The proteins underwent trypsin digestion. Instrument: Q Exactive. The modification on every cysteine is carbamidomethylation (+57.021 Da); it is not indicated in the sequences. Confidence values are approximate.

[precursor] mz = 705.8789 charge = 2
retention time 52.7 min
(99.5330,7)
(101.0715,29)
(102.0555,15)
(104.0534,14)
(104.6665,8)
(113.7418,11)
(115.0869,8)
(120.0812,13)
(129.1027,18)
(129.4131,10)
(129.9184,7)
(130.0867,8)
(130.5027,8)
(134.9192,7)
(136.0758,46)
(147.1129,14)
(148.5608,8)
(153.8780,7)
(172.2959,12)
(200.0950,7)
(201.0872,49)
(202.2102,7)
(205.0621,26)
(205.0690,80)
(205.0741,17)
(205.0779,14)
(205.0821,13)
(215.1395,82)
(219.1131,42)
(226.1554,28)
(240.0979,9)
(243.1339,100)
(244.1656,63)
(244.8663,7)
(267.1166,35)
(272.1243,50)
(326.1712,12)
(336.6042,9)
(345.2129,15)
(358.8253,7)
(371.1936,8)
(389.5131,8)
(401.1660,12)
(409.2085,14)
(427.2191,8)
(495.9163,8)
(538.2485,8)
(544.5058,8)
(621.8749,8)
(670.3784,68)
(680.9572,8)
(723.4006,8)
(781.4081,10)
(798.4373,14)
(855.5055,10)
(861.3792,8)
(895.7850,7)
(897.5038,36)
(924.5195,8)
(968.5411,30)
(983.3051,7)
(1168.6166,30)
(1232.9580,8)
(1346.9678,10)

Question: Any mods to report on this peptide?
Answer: Modifications to report: none.

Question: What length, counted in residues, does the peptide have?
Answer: The peptide has 13 residues.

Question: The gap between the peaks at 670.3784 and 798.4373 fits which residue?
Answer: The gap comes to 128.0589. The residue that fits is glutamine (Q), residue mass 128.0586.

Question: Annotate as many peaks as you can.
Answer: {"imm Q": 101.07, "imm E": 102.06, "y(1)-H2O+": 129.10, "y(1)-NH3+": 130.09, "y(1)+": 147.11, "a(2)+": 215.14, "y(2)-H2O+": 226.16, "b(2)+": 243.13, "y(2)+": 244.17, "int. AEA": 272.12, "int. PDL": 326.17, "y(3)+": 345.21, "int. AEAV": 371.19, "int. EAEA": 401.17, "int. PDLT": 427.22, "y(6)+": 670.38, "y(7)-NH3+": 781.41, "y(7)+": 798.44, "y(8)+": 897.50, "y(9)+": 968.54, "y(11)+": 1168.62}

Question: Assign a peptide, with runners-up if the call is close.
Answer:
1) LEAEAVQPDLTPK (99%)

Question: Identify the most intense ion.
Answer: Peak m/z 243.1339 -> b(2)+: the first 2 residues (LE), charge 1+.